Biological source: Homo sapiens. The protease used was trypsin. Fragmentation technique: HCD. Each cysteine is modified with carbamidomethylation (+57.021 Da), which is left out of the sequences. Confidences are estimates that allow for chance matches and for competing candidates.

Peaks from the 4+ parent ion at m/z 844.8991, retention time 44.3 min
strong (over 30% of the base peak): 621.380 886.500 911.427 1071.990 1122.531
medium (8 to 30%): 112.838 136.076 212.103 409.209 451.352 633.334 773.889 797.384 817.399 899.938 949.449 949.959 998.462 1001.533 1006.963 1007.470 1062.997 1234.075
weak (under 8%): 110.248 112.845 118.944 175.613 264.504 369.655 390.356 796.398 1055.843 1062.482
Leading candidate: RFISEYDPNLEDTYSSEETVDHQPVHLR
Estimated confidence: very likely
Mods: none
Formula: C147H218N40O52
Precursor error: +0.9 ppm
Share of listed intensity explained: 75%
Protein match: Ras-like protein family member 12 (RASL12, Q9NYN1)
Location: 44-71
Measured neutral mass: 3375.567 Da
Order not fixed by the main ion series: R1-E5, P8-N9, L10-E11, T13-Y14, S16-V20, H22-Q23, P24-R28
Peak assignments: 136.076 -> imm Y | 212.103 -> PN internal | 621.380 -> y5 | 633.334 -> b5 | 773.889 -> y13 2+ | 796.398 -> b6 | 817.399 -> y14 2+ | 886.500 -> y7 | 911.427 -> b7 | 949.449 -> y16 2+ | 949.959 -> y16 2+ isotope | 998.462 -> y17-NH3 2+ | 1001.533 -> y8 | 1006.963 -> y17 2+ | 1007.470 -> y17 2+ isotope | 1062.482 -> y18-H2O 2+ | 1062.997 -> y18-NH3 2+ | 1122.531 -> b9